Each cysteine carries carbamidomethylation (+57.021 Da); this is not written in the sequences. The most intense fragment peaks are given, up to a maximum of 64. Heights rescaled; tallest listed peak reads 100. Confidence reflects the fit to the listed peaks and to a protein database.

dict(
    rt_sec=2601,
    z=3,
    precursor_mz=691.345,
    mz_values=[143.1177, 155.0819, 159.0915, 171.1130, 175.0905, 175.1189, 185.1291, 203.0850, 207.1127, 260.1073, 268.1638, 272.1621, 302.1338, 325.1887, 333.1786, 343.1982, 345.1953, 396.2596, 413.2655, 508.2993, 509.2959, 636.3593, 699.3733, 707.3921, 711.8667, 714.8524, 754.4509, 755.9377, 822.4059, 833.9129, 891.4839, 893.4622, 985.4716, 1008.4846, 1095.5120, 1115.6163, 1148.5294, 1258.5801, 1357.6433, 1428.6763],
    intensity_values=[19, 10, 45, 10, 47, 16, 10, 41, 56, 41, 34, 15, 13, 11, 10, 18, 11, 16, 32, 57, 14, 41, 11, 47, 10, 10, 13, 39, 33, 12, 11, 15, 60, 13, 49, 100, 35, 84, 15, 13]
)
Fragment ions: 175.1189 y1, 508.2993 y4, 636.3593 y6, 707.3921 y7, 822.4059 y8, 893.4622 y9, 1008.4846 y10, 1095.5120 y11, 1258.5801 y12, 1357.6433 y13, 1428.6763 y14, 714.8524 y14++, 203.0850 b2, 260.1073 b3, 175.0905 a2, 143.1177 internal GI-CO, 171.1130 internal GI, 185.1291 internal IA, 272.1621 internal ATV, 343.1982 internal GIAT
Best candidate: AMGIATVAVYSDADAGAPHVR - confident, 99%
Modified residues: none
Bond coverage: 13 of 20
Neutral mass: 2071.013 Da

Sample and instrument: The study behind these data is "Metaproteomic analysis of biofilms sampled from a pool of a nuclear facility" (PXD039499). Conditions of this sample: organism: biofilm bacterial community (Sphingomonas, Caulobacter, Acidovorax); material: biofilm scraped from pool wall; setting: storage pool for radioactive materials in a nuclear facility. Enzyme: trypsin. The spectra were recorded on Q Exactive HF.